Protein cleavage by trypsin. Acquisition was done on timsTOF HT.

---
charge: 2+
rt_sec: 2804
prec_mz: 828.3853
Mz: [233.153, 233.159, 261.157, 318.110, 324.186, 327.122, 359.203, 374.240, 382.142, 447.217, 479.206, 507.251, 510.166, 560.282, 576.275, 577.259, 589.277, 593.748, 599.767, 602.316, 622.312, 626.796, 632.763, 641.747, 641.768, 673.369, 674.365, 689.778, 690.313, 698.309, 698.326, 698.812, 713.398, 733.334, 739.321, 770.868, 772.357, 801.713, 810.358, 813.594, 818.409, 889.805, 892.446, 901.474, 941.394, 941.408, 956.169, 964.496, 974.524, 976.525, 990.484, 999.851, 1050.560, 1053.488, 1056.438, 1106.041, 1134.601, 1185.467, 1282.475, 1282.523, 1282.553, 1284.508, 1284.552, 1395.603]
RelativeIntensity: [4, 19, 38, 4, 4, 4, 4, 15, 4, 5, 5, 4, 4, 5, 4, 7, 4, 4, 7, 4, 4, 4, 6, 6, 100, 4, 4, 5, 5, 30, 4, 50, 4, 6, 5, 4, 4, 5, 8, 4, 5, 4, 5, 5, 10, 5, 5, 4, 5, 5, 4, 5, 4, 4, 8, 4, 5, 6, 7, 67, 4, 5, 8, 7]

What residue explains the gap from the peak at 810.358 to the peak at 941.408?
The gap amounts to 131.050; the matching residue is methionine (M) at residue mass 131.040.

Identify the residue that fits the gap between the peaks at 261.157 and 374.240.
The difference is 113.083, which corresponds to leucine or isoleucine (L/I), residue mass 113.084.

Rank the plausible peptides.
IFLPEDMAYEENGK (confidence 99%)

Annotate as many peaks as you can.
m/z 261.157: b2
m/z 318.110: int(DMA)
m/z 374.240: b3
m/z 447.217: y4
m/z 632.763: y11-18^2
m/z 641.768: y11^2
m/z 698.309: y12^2
m/z 698.812: y12^2 isotope
m/z 739.321: y6
m/z 810.358: y7
m/z 941.408: y8
m/z 1056.438: y9
m/z 1185.467: y10
m/z 1282.523: y11
m/z 1395.603: y12

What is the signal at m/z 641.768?
m/z 641.768 is due to y11^2, that is, the last 11 residues (PEDMAYEENGK), charge 2+.

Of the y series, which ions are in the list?
y4, y6, y7, y8, y9, y10, y11 and y12.

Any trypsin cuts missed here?
There are none.

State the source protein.
Phosphoglycerate kinase (NEF87_004365, A0ABY6HXD5), residues 269 to 282.